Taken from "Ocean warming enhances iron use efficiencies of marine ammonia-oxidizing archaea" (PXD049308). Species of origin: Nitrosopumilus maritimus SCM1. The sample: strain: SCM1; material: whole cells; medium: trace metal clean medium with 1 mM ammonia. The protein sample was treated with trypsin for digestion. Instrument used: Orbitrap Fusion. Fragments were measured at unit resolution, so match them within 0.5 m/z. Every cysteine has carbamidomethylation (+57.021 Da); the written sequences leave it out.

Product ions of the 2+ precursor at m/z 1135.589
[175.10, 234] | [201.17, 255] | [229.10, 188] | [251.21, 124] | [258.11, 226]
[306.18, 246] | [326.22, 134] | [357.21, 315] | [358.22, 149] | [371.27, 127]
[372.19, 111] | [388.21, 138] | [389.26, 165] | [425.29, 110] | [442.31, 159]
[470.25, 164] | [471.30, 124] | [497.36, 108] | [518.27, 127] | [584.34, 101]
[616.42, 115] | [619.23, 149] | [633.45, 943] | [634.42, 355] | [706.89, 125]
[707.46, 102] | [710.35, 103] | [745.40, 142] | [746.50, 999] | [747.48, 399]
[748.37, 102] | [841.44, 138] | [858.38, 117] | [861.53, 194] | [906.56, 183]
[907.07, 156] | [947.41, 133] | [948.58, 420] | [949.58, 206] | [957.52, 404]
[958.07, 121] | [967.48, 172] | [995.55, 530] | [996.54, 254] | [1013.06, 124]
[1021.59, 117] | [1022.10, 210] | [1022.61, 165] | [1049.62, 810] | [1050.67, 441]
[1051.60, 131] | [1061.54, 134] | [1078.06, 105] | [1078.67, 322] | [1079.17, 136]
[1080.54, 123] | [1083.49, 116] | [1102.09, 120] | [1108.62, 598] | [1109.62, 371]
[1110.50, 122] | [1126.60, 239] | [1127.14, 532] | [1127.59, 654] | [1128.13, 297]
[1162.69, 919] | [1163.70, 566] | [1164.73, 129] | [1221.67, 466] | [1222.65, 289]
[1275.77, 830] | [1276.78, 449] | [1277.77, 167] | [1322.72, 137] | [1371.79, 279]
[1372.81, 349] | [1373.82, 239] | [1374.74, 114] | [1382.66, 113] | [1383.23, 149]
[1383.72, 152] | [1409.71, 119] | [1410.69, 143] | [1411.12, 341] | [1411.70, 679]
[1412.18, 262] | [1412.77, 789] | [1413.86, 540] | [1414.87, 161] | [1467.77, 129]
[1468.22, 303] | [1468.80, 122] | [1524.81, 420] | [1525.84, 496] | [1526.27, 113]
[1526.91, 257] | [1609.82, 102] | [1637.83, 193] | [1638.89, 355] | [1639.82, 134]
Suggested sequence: DIETGNDLHLLTSDIPFTLR
Probability: 0.99
Modifications: none
Calculated mass: 2269.1590 Da
Share of listed intensity explained: 57%
Bonds covered: 14 of 19
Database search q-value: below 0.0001
Residues the ladder does not order: D1-I2, G5-D7, P16-F17, T18-L19
Interpreted peaks:
175.10: y1 +R
389.26: y3 +TL
633.45: y5 +PF
746.50: y6 +I
861.53: y7 +D
948.58: y8 +S
1049.62: y9 +T
1162.69: y10 +L
1275.77: y11 +L
1412.77: y12 +H
1525.84: y13 +L
906.56: y16^2 +GND
1021.59: y18^2 +ET
229.10: b2 +DI
358.22: b3 +E
745.40: b7
858.38: b8 +L
995.55: b9 +H
1108.62: b10 +L
1221.67: b11 +L
1322.72: b12 +T
1409.71: b13 +S
1524.81: b14 +D
1637.83: b15 +I
371.27: y3-H2O
616.42: y5-NH3
841.44: b8-NH3
201.17: a2
967.48: a9
1609.82: a15
1126.60: precursor-H2O^2
634.42: y5 isotope
747.48: y6 isotope
949.58: y8 isotope
996.54: b9 isotope
1050.67: y9 isotope
1109.62: b10 isotope
1163.70: y10 isotope
1222.65: b11 isotope
1276.78: y11 isotope
1413.86: y12 isotope